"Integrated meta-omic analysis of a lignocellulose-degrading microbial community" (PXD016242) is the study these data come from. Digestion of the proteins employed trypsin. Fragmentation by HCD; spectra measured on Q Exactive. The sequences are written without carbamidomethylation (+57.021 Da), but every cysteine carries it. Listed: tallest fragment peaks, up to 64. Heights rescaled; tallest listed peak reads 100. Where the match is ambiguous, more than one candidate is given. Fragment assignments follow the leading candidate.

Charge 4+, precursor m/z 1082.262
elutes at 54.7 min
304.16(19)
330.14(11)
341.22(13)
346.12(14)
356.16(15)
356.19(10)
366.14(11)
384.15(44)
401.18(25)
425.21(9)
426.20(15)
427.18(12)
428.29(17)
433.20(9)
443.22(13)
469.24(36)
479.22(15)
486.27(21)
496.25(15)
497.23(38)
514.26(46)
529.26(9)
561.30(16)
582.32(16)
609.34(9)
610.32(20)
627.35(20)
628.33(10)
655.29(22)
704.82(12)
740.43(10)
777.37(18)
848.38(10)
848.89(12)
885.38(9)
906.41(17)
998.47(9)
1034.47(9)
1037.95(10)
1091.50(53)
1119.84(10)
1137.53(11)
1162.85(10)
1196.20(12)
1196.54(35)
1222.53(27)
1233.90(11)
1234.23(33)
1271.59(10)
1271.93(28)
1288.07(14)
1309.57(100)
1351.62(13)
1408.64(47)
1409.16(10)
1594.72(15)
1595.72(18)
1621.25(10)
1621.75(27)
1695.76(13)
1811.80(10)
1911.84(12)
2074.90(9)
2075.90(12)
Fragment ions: 304.16 is y2, 433.20 is y3, 561.30 is y4, 777.37 is y6, 906.41 is y7, 1034.47 is y8, 1091.50 is y9, 1222.53 is y10, 1309.57 is y11, 655.29 is y11²⁺, 1408.64 is y12, 704.82 is y12²⁺, 1594.72 is y13, 1695.76 is y14, 848.38 is y14²⁺, 1911.84 is y16, 2074.90 is y17, 1037.95 is y17²⁺, 1351.62 is y23²⁺, 1621.25 is y28²⁺, 1196.20 is y31³⁺, 1233.90 is y32³⁺, 1271.59 is y33³⁺, 401.18 is b5, 514.26 is b6, 627.35 is b7, 740.43 is b8, 384.15 is b5-NH3, 496.25 is b6-H2O, 497.23 is b6-NH3, 609.34 is b7-H2O, 610.32 is b7-NH3, 486.27 is a6, 330.14 is int SGAN, 341.22 is int NIL, 346.12 is int TED, 356.19 is int GANI, 427.18 is int PEEA, 848.89 is y14²⁺ 13C, 1196.54 is y31³⁺ 13C, 1234.23 is y32³⁺ 13C, 1271.93 is y33³⁺ 13C, 1595.72 is y13 13C, 1621.75 is y28²⁺ 13C, 2075.90 is y17 13C
Top hit: ASGANILLTEDPEEAIKDADVVYTDTWVSMGQESEKEER
Certainty: 99%
Molecular formula: C184H289N47O71S
Theoretical neutral mass: 4325.0169 Da
Intensity explained: 79%
Cleavages seen: 20 of 38
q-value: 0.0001